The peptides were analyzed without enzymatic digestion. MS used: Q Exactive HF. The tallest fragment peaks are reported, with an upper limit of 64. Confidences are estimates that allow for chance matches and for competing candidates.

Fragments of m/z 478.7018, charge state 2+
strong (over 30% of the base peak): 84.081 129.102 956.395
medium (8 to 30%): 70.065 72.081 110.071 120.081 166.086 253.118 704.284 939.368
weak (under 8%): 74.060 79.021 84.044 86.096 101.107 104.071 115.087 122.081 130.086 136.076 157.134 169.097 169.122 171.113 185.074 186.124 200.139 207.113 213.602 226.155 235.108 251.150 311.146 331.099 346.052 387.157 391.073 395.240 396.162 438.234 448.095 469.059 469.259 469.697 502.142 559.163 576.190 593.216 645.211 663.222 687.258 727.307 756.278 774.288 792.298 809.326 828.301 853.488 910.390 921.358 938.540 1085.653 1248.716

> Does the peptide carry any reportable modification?
No, there is none to report.

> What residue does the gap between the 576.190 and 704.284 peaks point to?
For a gap of 128.094, the match is lysine (K), with residue mass 128.095.

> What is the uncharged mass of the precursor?
Neutral mass: 955.389 Da; formula: (m/z − 1.00728) × 2.

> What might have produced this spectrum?
SCPQCGKSF, 0.90

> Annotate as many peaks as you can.
166.086 = y1, 253.118 = y2, 438.234 = y4, 576.190 = b6, 704.284 = b7, 396.162 = b8 2+, 235.108 = y2-H2O, 502.142 = b5-NH3, 559.163 = b6-NH3, 687.258 = b7-NH3, 774.288 = b8-NH3, 387.157 = b8-H2O 2+, 469.697 = precursor-H2O 2+, 956.395 = precursor, 70.065 = immonium P, 84.044 = immonium Q-NH3, 84.081 = immonium K-NH3, 101.107 = immonium K, 120.081 = immonium F